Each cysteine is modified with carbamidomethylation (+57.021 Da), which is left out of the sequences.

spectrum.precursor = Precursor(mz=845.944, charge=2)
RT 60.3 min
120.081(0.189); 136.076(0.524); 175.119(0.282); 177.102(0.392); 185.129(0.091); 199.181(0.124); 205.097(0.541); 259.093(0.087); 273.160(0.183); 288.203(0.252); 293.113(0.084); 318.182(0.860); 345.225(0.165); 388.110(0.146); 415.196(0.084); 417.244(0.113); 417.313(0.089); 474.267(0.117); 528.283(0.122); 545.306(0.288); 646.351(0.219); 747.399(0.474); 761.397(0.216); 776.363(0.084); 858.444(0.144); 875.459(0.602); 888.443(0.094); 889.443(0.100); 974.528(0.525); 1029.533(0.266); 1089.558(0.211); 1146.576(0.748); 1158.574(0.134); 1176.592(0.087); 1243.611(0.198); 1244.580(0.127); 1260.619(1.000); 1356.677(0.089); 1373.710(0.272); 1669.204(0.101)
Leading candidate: GFLLNGDVQTTGAELR - 0.99
Modified residues: none
Formula: C73H119N21O25
Calculated mass: 1689.8686 Da
Intensity explained: 69%
Cleavages seen: 13 of 15
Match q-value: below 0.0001
Precursor neutral mass: 1689.873 Da
Fragment matches:
mz,ion
175.119,y1 +R
288.203,y2 +L
417.244,y3 +E
646.351,y6 +TGA
747.399,y7 +T
875.459,y8 +Q
974.528,y9 +V
1089.558,y10 +D
1260.619,y12 +NG
1373.710,y13 +L
205.097,b2 +GF
318.182,b3 +L
545.306,b5 +LN
1146.576,b11
1356.677,y13-NH3
528.283,b5-NH3
177.102,a2
120.081,immonium F

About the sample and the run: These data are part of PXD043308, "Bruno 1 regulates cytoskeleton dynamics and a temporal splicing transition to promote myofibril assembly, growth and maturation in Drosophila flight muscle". Sample organism: Drosophila melanogaster. Sample details: material: flight muscle. The digestion used trypsin. Note that the data were acquired on Q Exactive HF with HCD fragmentation.